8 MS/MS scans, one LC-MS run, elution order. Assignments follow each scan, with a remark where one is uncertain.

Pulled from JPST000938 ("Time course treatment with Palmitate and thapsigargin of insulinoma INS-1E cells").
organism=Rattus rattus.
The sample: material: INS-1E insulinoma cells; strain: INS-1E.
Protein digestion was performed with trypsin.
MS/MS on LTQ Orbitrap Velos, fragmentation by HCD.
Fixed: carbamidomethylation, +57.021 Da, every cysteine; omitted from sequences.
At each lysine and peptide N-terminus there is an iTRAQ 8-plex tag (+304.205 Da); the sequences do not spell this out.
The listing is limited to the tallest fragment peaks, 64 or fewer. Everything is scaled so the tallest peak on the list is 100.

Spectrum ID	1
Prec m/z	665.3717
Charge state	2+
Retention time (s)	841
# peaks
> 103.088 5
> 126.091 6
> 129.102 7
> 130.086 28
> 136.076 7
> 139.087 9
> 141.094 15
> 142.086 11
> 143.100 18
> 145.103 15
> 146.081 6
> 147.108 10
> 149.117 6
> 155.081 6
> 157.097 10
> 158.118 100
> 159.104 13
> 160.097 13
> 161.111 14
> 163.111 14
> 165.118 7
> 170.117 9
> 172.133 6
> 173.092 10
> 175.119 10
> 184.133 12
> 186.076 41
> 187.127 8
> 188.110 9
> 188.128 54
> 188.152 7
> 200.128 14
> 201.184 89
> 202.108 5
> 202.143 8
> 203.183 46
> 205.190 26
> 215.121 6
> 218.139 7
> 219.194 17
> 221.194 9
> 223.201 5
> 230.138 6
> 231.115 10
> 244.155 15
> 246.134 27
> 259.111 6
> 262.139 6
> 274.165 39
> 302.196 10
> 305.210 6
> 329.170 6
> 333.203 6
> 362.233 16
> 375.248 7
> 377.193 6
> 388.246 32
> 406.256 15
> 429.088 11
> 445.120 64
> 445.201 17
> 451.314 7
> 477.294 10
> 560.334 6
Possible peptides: no peptide assigned

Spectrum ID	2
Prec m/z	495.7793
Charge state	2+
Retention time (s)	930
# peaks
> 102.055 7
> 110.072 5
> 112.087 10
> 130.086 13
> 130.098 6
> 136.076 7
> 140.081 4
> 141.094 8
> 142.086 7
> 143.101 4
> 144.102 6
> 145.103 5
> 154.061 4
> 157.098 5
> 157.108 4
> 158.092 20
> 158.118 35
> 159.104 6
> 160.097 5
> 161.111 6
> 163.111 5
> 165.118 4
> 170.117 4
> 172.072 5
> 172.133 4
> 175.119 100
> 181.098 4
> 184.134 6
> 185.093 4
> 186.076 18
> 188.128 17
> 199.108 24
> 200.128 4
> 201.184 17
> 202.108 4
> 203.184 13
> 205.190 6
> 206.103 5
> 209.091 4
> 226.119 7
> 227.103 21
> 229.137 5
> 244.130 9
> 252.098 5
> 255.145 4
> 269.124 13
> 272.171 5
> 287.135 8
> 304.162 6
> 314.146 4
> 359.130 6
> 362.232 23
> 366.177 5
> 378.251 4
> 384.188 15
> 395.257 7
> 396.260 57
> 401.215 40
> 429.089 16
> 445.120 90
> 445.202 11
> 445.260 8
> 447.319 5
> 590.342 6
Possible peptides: no reliable match

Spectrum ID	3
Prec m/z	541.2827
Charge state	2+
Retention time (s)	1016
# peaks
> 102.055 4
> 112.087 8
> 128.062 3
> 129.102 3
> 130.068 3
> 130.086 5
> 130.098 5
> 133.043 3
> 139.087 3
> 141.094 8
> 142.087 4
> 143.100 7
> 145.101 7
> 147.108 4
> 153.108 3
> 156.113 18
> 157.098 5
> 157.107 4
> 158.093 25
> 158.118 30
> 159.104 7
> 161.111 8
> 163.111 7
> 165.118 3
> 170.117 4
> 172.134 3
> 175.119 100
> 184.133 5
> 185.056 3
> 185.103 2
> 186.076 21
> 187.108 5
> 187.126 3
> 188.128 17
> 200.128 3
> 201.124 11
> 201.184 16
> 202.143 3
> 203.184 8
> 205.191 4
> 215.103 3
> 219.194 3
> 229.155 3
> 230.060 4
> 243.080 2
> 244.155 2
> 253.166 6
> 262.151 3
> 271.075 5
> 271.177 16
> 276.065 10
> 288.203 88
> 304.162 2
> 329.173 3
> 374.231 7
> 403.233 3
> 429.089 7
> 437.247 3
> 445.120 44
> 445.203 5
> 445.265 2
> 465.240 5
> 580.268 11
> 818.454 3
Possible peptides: unknown

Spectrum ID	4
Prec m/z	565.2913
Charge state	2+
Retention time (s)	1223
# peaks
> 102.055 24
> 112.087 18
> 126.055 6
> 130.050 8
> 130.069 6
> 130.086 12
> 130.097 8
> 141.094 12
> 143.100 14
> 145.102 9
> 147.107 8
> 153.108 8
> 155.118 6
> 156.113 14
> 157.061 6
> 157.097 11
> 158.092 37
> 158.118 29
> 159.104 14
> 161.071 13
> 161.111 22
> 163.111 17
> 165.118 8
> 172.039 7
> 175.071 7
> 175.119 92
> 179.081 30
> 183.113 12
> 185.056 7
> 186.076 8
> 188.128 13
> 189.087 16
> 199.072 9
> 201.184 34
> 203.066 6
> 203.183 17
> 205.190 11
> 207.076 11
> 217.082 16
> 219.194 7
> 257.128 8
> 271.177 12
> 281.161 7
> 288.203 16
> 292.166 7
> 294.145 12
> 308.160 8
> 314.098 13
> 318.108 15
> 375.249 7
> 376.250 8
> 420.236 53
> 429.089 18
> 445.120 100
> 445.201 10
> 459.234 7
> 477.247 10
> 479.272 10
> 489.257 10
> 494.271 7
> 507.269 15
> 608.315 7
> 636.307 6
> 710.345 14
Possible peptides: no peptide assigned

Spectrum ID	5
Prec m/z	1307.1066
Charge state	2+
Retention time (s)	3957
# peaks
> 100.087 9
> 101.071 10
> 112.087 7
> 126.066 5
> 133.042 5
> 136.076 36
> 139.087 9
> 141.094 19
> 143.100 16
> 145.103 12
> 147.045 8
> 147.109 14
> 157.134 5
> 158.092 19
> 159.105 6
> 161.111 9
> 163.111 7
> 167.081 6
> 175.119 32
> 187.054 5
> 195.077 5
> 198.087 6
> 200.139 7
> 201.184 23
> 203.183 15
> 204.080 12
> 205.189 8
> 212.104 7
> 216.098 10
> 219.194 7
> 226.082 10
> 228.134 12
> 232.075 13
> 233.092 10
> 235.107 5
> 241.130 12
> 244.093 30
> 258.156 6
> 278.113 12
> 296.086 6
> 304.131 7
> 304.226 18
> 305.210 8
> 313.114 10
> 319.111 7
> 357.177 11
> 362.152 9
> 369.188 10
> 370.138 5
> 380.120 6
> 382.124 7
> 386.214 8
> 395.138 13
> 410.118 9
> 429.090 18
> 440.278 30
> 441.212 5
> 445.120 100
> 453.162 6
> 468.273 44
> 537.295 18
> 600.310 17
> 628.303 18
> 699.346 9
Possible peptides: unassigned

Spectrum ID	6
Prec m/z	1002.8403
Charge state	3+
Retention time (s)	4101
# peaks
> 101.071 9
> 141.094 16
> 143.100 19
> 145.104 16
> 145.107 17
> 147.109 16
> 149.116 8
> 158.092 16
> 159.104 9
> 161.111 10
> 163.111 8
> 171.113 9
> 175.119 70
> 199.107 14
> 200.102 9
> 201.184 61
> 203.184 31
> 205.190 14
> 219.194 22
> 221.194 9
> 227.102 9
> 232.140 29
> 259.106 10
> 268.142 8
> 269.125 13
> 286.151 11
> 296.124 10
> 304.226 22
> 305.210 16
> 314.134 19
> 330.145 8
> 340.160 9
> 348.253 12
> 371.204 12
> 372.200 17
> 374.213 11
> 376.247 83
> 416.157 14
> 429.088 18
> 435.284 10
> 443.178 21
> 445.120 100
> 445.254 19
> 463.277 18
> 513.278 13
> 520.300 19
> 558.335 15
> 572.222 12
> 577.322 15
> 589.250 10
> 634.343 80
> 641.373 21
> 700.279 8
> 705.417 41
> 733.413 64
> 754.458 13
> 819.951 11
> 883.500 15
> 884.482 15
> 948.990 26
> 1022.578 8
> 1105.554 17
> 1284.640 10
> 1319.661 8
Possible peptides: none found

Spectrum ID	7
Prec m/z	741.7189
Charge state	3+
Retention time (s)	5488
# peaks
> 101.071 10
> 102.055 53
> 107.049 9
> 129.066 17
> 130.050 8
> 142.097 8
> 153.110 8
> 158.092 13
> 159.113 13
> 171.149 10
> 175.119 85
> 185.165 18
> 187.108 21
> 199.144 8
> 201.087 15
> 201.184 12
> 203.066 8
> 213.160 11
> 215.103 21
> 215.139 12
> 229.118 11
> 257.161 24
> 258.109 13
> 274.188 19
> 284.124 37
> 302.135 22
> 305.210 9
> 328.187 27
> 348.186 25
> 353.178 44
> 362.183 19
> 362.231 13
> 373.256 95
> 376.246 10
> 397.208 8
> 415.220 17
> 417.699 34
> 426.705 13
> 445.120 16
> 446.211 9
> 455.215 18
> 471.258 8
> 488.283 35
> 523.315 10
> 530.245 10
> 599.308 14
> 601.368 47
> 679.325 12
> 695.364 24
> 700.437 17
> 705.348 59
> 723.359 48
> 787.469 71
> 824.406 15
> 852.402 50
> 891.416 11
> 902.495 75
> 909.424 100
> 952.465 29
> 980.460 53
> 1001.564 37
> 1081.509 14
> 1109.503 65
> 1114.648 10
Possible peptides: unknown

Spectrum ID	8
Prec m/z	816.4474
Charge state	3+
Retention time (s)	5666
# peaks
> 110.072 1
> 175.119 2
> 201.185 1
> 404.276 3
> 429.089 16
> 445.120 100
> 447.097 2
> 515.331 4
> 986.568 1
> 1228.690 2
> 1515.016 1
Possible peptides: no peptide assigned